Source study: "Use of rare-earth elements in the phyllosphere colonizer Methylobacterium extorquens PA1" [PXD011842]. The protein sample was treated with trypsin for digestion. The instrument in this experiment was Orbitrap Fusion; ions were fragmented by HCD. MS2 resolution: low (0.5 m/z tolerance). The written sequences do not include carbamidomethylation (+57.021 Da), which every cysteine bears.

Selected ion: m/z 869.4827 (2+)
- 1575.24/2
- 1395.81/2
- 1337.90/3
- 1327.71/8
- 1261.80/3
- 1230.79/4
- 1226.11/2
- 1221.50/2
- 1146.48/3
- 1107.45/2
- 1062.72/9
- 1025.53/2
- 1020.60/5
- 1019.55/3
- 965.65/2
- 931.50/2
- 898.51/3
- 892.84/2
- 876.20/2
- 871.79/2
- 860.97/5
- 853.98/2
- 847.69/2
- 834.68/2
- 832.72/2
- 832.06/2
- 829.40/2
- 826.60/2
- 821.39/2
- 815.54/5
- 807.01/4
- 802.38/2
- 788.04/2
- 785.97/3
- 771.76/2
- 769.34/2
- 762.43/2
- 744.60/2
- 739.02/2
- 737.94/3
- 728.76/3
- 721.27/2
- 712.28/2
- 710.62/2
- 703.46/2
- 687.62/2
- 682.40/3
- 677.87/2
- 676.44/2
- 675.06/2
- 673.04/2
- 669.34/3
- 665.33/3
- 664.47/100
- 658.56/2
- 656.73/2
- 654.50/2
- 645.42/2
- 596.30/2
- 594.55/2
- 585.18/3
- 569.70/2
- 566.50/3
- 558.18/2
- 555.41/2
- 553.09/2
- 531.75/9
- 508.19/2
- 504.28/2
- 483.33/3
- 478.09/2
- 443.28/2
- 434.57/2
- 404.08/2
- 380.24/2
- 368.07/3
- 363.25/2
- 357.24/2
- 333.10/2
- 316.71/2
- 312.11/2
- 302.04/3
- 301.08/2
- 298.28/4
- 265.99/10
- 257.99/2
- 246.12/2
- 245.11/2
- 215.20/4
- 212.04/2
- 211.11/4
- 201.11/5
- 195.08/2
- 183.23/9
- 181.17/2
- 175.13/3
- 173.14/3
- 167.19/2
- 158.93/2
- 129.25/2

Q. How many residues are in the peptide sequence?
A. It contains 17 residues.

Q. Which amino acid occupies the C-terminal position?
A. R, that is, arginine.

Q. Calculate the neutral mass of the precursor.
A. Using (m/z − 1.00728) × 2, the mass is 1736.951 Da.

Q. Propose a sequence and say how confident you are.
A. TVPLPPAPPPGEPIEAR - 99%

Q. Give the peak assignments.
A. y1+ (175.13) | y5+ (585.18) | y9++ (483.33) | y10+ (1062.72) | y10++ (531.75) | y12+ (1230.79) | y13+ (1327.71) | y13++ (664.47) | b2+ (201.11) | b3+ (298.28) | b7+ (676.44) | y3-H2O+ (357.24) | b2-H2O+ (183.23) | b7-H2O+ (658.56) | a2+ (173.14)

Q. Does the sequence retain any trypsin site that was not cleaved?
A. None were missed.